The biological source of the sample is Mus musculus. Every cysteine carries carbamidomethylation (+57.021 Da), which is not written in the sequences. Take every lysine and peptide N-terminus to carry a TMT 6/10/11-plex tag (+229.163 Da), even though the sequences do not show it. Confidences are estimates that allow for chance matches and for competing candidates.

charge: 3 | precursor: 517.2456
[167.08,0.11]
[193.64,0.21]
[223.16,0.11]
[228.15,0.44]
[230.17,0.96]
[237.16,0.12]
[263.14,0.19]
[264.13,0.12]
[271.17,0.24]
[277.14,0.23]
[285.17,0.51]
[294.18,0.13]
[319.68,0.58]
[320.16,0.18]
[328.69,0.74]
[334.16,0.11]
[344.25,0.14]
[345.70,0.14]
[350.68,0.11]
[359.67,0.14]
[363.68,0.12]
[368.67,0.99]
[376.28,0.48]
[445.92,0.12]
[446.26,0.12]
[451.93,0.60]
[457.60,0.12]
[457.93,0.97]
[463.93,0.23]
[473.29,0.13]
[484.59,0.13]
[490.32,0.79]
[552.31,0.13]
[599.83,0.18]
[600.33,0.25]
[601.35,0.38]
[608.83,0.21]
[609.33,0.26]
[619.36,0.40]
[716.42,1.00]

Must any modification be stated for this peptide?
Yes. Reportable: phosphorylation on S2 and phosphorylation on S4.

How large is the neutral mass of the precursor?
1548.715 Da, which is the difference m/z − 1.00728 multiplied by 3.

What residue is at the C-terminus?
Lysine, written K.

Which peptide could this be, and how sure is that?
RS[Phospho]NS[Phospho]PENK
How sure: high, 99%

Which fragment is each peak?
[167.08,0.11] [?]
[193.64,0.21] [b1^2]
[223.16,0.11] [?]
[228.15,0.44] [b2-H3PO4^2]
[230.17,0.96] [tag ion]
[237.16,0.12] [?]
[263.14,0.19] [?]
[264.13,0.12] [?]
[271.17,0.24] [?]
[277.14,0.23] [b2^2]
[285.17,0.51] [b3-H3PO4^2]
[294.18,0.13] [?]
[319.68,0.58] [?]
[320.16,0.18] [?]
[328.69,0.74] [?]
[334.16,0.11] [b3^2]
[344.25,0.14] [?]
[345.70,0.14] [?]
[350.68,0.11] [?]
[359.67,0.14] [?]
[363.68,0.12] [?]
[368.67,0.99] [b4-H3PO4^2]
[376.28,0.48] [y1]
[445.92,0.12] [?]
[446.26,0.12] [?]
[451.93,0.60] [?]
[457.60,0.12] [?]
[457.93,0.97] [?]
[463.93,0.23] [?]
[473.29,0.13] [y2-NH3]
[484.59,0.13] [parent-H3PO4^3]
[490.32,0.79] [y2]
[552.31,0.13] [?]
[599.83,0.18] [?]
[600.33,0.25] [?]
[601.35,0.38] [y3-H2O]
[608.83,0.21] [?]
[609.33,0.26] [?]
[619.36,0.40] [y3]
[716.42,1.00] [y4]